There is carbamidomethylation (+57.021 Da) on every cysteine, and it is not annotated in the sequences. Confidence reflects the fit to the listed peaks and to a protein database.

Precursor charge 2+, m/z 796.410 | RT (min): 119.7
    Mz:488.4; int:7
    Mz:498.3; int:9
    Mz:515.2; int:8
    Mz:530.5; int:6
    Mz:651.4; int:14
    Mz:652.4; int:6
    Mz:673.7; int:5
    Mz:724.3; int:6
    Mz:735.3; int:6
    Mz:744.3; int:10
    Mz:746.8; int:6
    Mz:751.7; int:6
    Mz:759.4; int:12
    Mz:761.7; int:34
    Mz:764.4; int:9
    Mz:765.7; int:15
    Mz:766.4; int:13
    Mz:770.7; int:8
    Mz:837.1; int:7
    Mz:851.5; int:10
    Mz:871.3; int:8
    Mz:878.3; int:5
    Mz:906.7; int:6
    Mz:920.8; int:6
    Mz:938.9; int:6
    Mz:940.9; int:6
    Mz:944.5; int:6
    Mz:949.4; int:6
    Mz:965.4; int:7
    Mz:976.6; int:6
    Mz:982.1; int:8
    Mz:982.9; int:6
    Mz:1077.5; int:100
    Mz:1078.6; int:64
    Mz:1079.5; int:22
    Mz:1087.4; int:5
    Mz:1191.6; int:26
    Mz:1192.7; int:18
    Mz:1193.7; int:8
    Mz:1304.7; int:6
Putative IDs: {"ASELNPESIYSVFK[Label:13C(6)15N(2)]": 0.99}
Elemental formula: C66[13C]6H110N14[15N]2O24; Species: Homo sapiens; Residues whose order the peaks leave open: A1-E3, L4-N5, P6-E7, S11-K14
Interpreted peaks:
* 488.4 = y4
* 651.4 = y5
* 764.4 = y6
* 851.5 = y7
* 1077.5 = y9
* 1304.7 = y11
* 515.2 = b5
* 498.3 = b5-NH3
* 724.3 = b7-NH3
* 1087.4 = b10-NH3
* 1191.6 = y10 or b11
* 652.4 = y5 iso1
* 1078.6 = y9 iso1

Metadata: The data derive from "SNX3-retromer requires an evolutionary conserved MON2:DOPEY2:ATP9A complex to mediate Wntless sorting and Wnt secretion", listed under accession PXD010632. The sample was taken from Homo sapiens. Sample conditions: strain: RPE-1; material: cell lysate; extract: GFP nanotrap immunoprecipitation; silac channels: GFP (light), GFP-SNX3 (medium), GFP-SNX12 (heavy). Proteolysis: trypsin. The measurements used LTQ Orbitrap Velos as the mass spectrometer and CID for fragmentation. The fragment scans are low resolution (about ±0.5 m/z).